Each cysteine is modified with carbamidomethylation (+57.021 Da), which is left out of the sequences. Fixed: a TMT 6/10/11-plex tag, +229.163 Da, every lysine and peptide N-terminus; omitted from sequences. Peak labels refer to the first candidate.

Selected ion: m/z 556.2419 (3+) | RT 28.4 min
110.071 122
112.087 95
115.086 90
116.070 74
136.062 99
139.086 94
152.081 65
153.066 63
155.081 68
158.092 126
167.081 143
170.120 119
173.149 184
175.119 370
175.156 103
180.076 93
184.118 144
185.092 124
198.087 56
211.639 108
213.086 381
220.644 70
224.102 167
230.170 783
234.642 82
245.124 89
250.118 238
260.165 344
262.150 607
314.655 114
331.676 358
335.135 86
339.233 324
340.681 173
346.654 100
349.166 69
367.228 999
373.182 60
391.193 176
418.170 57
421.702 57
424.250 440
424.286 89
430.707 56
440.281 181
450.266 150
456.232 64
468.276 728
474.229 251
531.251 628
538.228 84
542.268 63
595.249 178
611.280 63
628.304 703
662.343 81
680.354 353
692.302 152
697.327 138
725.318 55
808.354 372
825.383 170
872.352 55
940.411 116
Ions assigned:
- 175.119: y1 +R
- 262.150: y2 +S
- 391.193: y3 +E
- 538.228: y4 +M(ox)
- 595.249: y5 +G
- 692.302: y6 +P
- 346.654: y6^2
- 367.228: b1 +H
- 184.118: b1^2
- 468.276: b2 +T
- 234.642: b2^2
- 680.354: b4 +PD
- 340.681: b4^2
- 158.092: y1-17
- 245.124: y2-17
- 373.182: y3-18
- 474.229: y4-64
- 531.251: y5-64
- 628.304: y6-64
- 314.655: y6-64^2
- 450.266: b2-18
- 662.343: b4-18
- 331.676: b4-18^2
- 339.233: a1
- 440.281: a2
- 155.081: internal PG
- 185.092: internal PD-28
- 213.086: internal PD
- 110.071: imm(H)
- 112.087: imm(R-17)
- 230.170: whole tag
Proposed sequence: HTPDQS(ph)PGM(ox)ESR
Certainty: high, 99%
Runners-up: -
Modifications: phosphorylation on S6 and oxidation on M9 | Formula: C61[13C]4H105N19[15N]O27PS | Monoisotopic mass: 1665.7021 Da | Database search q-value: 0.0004 | Protein: G protein-regulated inducer of neurite outgrowth 1 (GPRIN1, Q7Z2K8) | Position in protein: 59-70 | Stretches of unproven order: P3-D4, Q5-S6

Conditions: Origin (species): Homo sapiens. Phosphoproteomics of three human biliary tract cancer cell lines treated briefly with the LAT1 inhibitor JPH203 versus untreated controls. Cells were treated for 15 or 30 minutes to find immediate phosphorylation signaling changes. The sample: material: biliary tract cancer cells; strain: KKU-100; time: 15 min; extract: Fe(III)-IMAC phosphopeptide enrichment. The sample was digested using trypsin. Measurements were performed with Q Exactive as the instrument.